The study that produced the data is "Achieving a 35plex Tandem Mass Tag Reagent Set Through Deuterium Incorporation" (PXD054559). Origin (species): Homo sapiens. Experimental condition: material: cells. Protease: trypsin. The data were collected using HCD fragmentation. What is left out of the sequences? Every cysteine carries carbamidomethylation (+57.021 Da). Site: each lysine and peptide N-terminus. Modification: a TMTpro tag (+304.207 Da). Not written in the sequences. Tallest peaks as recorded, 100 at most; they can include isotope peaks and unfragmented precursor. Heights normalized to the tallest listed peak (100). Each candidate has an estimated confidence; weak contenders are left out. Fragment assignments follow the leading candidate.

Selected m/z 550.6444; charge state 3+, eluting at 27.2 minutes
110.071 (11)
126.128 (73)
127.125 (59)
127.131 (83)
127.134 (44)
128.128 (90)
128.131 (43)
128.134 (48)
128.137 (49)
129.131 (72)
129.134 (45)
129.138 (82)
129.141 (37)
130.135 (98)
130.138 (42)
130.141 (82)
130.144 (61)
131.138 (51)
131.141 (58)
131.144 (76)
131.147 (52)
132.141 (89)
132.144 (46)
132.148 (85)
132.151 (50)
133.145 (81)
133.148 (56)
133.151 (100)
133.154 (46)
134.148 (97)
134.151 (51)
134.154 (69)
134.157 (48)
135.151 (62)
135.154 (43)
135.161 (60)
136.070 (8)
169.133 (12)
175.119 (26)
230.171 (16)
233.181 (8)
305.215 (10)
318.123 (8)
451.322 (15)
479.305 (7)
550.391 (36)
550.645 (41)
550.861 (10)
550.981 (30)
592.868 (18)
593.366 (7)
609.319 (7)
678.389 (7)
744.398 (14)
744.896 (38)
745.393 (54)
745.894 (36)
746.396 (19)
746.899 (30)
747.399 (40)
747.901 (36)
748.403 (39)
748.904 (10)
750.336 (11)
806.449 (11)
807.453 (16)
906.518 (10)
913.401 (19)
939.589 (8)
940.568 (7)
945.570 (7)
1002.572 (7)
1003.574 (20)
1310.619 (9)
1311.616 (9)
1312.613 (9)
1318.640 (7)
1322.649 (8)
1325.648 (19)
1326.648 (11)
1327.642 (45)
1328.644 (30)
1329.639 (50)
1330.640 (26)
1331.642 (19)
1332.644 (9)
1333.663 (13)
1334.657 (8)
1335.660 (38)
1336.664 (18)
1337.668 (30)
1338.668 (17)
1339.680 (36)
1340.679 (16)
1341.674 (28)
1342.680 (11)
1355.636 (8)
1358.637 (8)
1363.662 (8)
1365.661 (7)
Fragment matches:
y1 +R 175.119
y6 750.336
y7 +Y 913.401
b3^2 +KYG 479.305
b5^2 +LN 592.868
y2-NH3 318.123
b3-H2O 939.589
b3-NH3 940.568
precursor^3 550.645
cleaved tag 305.215
reporter 126.128
reporter 127.125
reporter 127.131
reporter 127.134
reporter 128.128
reporter 128.131
reporter 128.134
reporter 128.137
reporter 129.131
reporter 129.134
reporter 129.138
reporter 129.141
reporter 130.135
reporter 130.138
reporter 130.141
reporter 130.144
reporter 131.138
reporter 131.141
reporter 131.144
reporter 131.147
reporter 132.141
reporter 132.144
reporter 132.148
reporter 132.151
reporter 133.145
reporter 133.148
reporter 133.151
reporter 133.154
reporter 134.148
reporter 134.151
reporter 134.154
reporter 134.157
reporter 135.151
reporter 135.154
reporter 135.161
precursor^3 isotope 550.981
b5^2 isotope 593.366
Proposed peptides:
* KYGLNMCR (confidence 90%)
Mods: only the fixed ones; Molecular formula: C59[13C]14H122N16[15N]4O18S2; Calculated monoisotopic mass: 1648.9038 Da; Intensity explained: 70%; Backbone bonds with an ion: 5 of 7; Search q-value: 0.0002; Protein match: Small ribosomal subunit protein uS14 (RPS29, P62273); Location: 33-40; Protein's organism: Homo sapiens